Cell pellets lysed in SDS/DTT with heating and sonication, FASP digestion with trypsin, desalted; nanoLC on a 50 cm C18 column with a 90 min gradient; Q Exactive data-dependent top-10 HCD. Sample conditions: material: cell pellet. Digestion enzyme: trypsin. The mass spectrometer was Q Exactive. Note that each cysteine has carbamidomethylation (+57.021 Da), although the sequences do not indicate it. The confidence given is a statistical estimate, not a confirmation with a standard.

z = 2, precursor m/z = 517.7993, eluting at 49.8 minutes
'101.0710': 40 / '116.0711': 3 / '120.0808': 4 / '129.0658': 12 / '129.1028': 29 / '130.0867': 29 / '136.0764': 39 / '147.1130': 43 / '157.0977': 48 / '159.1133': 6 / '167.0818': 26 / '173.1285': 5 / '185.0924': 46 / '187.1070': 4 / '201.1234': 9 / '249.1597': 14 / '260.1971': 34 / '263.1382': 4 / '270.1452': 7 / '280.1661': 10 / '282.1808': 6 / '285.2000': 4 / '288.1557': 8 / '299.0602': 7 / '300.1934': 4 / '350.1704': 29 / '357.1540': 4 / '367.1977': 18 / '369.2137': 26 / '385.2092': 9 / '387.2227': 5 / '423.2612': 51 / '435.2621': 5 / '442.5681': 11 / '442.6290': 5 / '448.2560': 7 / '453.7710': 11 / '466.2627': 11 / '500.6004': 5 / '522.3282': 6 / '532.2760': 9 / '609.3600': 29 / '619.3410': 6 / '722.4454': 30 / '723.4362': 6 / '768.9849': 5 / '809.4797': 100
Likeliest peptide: GAPSLSVYLK
ID confidence: confident
Modifications: none | Calculated monoisotopic mass: 1033.5808 Da | Precursor error: +3.1 ppm | Matched intensity: 84% | Neutral mass: 1033.584 Da | Order not shown by the fragments: G1-A2
Peak labels:
101.07  a2
129.07  b2
129.10  y1-H2O
130.09  y1-NH3
136.08  imm(Y)
147.11  y1
157.10  int PS-CO
159.11  int SV-CO
167.08  int PS-H2O
173.13  int SL-CO
185.09  int PS
187.11  int SV
201.12  int SL
260.20  y2
263.14  int VY
270.15  int SLS-H2O
282.18  int LSV-H2O
288.16  int SLS
300.19  int LSV
350.17  int SVY
369.21  int APSL
385.21  int PSLS
387.22  int SLSV
423.26  y3
453.77  y8^2
522.33  y4
609.36  y5
722.45  y6
809.48  y7